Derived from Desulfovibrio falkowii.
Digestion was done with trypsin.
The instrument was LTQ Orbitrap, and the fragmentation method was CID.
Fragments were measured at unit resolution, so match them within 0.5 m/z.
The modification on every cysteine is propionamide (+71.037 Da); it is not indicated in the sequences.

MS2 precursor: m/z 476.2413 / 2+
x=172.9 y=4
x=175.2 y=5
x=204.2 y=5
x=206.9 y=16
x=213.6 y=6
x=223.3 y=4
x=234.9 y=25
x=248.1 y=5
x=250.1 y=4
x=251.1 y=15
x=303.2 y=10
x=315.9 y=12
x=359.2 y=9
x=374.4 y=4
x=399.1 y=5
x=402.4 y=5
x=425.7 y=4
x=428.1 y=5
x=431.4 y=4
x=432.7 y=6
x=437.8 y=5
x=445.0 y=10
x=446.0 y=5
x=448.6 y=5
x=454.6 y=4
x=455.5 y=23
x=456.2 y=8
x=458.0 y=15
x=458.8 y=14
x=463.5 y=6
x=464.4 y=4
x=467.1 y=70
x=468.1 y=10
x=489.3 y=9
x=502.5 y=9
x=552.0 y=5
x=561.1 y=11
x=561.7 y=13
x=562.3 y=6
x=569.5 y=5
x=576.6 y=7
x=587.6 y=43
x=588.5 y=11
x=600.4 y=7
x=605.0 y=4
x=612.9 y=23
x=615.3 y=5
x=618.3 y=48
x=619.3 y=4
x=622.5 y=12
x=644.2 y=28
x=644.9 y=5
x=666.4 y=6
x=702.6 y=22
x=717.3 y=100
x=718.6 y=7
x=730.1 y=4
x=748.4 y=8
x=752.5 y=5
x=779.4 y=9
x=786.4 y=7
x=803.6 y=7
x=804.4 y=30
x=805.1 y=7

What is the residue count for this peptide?
Residue count: 9.

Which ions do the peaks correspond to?
y2+: 204.2
y3+: 303.2
y5+: 489.3
y6+: 618.3
y7+: 717.3
y7++: 359.2
y8+: 804.4
b2+: 234.9
b7+: 748.4
y8-H2O+: 786.4
a2+: 206.9
prec-H2O++: 467.1
y6+ M+1: 619.3

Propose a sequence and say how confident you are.
FSVEDAVGK, probability 0.99

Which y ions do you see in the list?
y2, y3, y5, y6, y7 and y8.

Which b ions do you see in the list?
b2 and b7.

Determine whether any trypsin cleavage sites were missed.
None were missed.

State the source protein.
Large ribosomal subunit protein uL1 (rplA, A0ABQ0E6D3), residues 29 to 37.